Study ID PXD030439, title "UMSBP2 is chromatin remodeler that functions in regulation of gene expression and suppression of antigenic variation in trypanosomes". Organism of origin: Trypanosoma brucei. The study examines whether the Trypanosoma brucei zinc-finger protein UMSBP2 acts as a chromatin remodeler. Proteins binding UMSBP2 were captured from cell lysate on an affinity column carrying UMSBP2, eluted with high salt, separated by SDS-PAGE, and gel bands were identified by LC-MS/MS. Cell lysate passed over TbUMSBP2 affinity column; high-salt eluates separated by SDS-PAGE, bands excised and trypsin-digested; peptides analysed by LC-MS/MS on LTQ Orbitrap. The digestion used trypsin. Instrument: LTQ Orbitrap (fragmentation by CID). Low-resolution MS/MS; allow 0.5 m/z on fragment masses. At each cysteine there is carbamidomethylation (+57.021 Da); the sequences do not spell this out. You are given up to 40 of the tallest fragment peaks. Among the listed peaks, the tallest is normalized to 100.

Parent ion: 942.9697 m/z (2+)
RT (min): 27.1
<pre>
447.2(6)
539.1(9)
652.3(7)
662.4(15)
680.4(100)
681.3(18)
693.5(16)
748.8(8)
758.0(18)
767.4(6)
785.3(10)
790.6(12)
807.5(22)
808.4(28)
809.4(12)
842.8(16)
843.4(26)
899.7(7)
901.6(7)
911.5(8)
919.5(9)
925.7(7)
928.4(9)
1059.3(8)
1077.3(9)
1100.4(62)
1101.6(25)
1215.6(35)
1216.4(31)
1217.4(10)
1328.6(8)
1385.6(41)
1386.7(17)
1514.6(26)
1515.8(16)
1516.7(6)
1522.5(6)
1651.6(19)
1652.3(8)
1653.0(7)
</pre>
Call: SLAVEGIDYEKPGYESK, 0.99
PTMs: none
Precursor neutral mass: 1883.925 Da
Stretches of unproven order: Y9-E10, P12-Y14, S16-K17
Annotated peaks: {"b(6)-H2O": 539.1, "b(7)-H2O": 652.3, "y(6)-H2O": 662.4, "y(6)": 680.4, "y(6) isotope": 681.3, "y(12)++": 693.5, "y(13)-H2O++": 748.8, "y(13)++": 758.0, "b(8)-H2O": 767.4, "b(8)": 785.3, "y(14)++": 807.5, "y(7)": 808.4, "y(7) isotope": 809.4, "y(15)++": 842.8, "y(16)++": 899.7, "y(8)-H2O": 919.5, "b(10)-H2O": 1059.3, "b(10)": 1077.3, "y(9)": 1100.4, "y(9) isotope": 1101.6, "y(10)": 1215.6, "y(10) isotope": 1216.4, "y(11)": 1328.6, "y(12)": 1385.6, "y(12) isotope": 1386.7, "y(13)": 1514.6, "b(14)": 1522.5, "b(15)": 1651.6}